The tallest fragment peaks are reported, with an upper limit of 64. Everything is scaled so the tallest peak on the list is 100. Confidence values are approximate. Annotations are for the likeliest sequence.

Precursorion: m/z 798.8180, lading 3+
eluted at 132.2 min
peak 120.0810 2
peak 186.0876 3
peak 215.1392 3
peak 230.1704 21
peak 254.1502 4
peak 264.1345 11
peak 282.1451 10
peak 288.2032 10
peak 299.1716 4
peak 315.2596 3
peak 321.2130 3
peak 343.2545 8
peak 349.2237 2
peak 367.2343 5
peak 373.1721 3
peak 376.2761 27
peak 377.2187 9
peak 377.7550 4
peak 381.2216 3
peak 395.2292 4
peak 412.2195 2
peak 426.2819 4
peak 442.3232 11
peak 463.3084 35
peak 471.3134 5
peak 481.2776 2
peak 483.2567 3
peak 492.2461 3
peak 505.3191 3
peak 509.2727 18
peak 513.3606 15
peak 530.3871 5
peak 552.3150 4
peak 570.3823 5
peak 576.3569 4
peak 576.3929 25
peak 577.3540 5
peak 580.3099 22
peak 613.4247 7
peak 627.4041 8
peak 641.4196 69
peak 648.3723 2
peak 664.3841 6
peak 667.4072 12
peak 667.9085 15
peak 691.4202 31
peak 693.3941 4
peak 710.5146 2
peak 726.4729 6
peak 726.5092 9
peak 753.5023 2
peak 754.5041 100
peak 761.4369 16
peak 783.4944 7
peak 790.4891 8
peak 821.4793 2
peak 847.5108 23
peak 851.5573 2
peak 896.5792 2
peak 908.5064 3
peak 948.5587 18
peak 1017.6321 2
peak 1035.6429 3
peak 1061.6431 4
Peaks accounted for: 376.2761 = y1 | 463.3084 = y2 | 576.3929 = y3 | 691.4202 = y4 | 790.4891 = y5 | 847.5108 = y6 | 948.5587 = y7 | 1061.6431 = y8 | 343.2545 = b1 | 442.3232 = b2 | 513.3606 = b3 | 641.4196 = b4 | 754.5041 = b5 | 851.5573 = b6 | 1035.6429 = b8 | 1017.6321 = b8-H2O | 315.2596 = a1 | 613.4247 = a4 | 726.5092 = a5 | 186.0876 = internal-NA | 215.1392 = internal-LT | 264.1345 = internal-PPS-H2O | 282.1451 = internal-PPS | 299.1716 = internal-VAQ | 373.1721 = internal-TGVD | 395.2292 = internal-LPPS | 412.2195 = internal-PSIN | 483.2567 = internal-PSINA | 509.2727 = internal-PPSIN | 580.3099 = internal-PPSINA | 230.1704 = intact tag
Proposed sequence: [TMT6plex]-LVAQLPPSINALTGVDLSK[TMT6plex] (confidence 99%)
PTMs: a TMT 6/10/11-plex tag on the N-terminus and a TMT 6/10/11-plex tag on K19
Elemental formula: C103[13C]8H190N24[15N]2O31
Theoretical neutral mass: 2393.4299 Da
Error: +0.9 ppm
Matched intensity: 75%
Cleavages seen: 15 of 18
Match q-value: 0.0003
Source protein: Flotillin-2 (Flo2, O61492)
Species: Drosophila melanogaster
Measured neutral mass: 2393.432 Da

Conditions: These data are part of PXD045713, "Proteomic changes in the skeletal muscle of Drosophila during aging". The sample analysed here came from Drosophila melanogaster. The sample: run type: fraction series; strain: w1118; material: thorax (skeletal muscle), male; mixed conditions: age 1 week and 8 weeks; fraction: 13. The enzyme used for digestion was trypsin. The measurements used Orbitrap Fusion as the mass spectrometer and HCD for fragmentation.